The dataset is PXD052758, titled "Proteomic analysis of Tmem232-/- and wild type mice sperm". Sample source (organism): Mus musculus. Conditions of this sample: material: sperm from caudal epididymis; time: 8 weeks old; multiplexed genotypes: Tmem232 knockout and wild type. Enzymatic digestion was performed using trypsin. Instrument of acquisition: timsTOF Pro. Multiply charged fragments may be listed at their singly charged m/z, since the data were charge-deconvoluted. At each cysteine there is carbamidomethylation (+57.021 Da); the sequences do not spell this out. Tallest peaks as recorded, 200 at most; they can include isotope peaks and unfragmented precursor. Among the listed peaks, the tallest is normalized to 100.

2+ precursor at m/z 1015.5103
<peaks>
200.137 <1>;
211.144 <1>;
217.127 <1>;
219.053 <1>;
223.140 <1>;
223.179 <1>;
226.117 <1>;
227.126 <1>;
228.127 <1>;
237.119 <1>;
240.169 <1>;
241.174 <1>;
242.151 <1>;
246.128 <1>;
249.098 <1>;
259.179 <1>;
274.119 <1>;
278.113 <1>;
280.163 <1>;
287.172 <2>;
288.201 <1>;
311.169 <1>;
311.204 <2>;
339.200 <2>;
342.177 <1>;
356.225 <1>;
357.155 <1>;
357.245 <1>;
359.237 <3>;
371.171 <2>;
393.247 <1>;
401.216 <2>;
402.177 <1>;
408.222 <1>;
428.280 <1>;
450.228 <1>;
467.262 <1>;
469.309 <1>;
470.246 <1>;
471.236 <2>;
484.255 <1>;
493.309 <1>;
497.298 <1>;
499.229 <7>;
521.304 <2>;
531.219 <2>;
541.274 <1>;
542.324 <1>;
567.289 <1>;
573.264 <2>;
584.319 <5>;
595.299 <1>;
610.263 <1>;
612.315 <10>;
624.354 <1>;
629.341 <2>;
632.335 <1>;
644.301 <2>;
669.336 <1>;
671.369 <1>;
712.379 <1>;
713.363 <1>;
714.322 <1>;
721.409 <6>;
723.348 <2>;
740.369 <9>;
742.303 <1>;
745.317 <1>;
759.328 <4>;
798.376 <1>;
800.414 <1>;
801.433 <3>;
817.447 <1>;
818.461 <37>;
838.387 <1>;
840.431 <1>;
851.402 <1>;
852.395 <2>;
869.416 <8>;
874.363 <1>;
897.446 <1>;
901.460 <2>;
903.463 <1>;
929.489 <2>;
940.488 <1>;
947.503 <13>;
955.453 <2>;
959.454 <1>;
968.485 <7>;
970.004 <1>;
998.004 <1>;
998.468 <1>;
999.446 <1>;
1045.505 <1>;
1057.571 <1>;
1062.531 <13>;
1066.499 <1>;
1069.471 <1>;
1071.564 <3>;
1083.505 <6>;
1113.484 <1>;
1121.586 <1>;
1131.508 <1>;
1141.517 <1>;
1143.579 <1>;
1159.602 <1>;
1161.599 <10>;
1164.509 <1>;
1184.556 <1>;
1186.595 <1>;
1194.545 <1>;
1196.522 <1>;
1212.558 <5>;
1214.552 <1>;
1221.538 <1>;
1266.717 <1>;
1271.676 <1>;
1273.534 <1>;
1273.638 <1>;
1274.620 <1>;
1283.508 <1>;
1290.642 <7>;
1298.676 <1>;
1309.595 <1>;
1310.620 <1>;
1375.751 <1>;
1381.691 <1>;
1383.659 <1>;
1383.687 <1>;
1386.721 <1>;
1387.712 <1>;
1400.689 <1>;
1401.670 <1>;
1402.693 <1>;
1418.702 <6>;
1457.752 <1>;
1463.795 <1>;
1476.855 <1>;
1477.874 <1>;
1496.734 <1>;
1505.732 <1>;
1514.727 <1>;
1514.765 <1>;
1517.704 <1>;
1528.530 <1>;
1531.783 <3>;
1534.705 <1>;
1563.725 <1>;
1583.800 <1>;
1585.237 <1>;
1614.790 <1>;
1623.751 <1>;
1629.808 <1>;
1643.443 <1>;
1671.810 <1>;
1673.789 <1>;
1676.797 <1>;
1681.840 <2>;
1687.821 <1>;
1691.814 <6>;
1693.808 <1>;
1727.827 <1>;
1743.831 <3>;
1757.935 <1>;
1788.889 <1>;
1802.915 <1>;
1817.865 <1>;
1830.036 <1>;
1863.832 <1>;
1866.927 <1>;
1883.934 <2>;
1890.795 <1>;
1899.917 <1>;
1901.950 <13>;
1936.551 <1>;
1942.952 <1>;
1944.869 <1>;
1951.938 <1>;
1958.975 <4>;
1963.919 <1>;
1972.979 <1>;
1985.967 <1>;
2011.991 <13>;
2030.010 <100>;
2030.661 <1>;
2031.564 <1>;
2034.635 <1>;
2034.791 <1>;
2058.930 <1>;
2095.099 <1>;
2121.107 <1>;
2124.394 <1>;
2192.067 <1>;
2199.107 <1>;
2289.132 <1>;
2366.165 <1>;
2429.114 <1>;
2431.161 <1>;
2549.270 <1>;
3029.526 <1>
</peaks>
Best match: AGPLCLQEVDEPPQHALR
How sure: very high, 99%
Competing matches: none in contention
Formula: C87H140N26O28S; Precursor error: +0.5 ppm; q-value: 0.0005; Observed mass: 2029.006 Da; Termini: one end was not made by the enzyme; Residues whose order the peaks leave open: L17-R18
Annotated peaks: 288.201 y2; 359.237 y3; 624.354 y5; 721.409 y6; 818.461 y7; 947.503 y8; 1062.531 y9; 1161.599 y10; 1290.642 y11; 1418.702 y12; 1531.783 y13; 1691.814 y14; 1901.950 y16; 1958.975 y17; 226.117 b3; 339.200 b4; 499.229 b5; 612.315 b6; 740.369 b7; 869.416 b8; 968.485 b9; 1083.505 b10; 1212.558 b11; 1309.595 b12; 1534.705 b14; 801.433 y7-NH3; 929.489 y8-H2O; 1045.505 y9-NH3; 1143.579 y10-H2O; 1400.689 y12-H2O; 1401.670 y12-NH3; 1514.765 y13-NH3; 1673.789 y14-H2O; 1883.934 y16-H2O; 723.348 b7-NH3; 851.402 b8-H2O; 852.395 b8-NH3; 1194.545 b11-H2O; 311.204 a4; 471.236 a5; 584.319 a6; 712.379 a7; 940.488 a9; 1184.556 a11; 2030.010 parent; 211.144 int(PL); 242.151 int(LQ); 246.128 int(LC-CO); 274.119 int(LC); 371.171 int(PLC); 402.177 int(CLQ); 484.255 int(PLCL); 531.219 int(CLQE)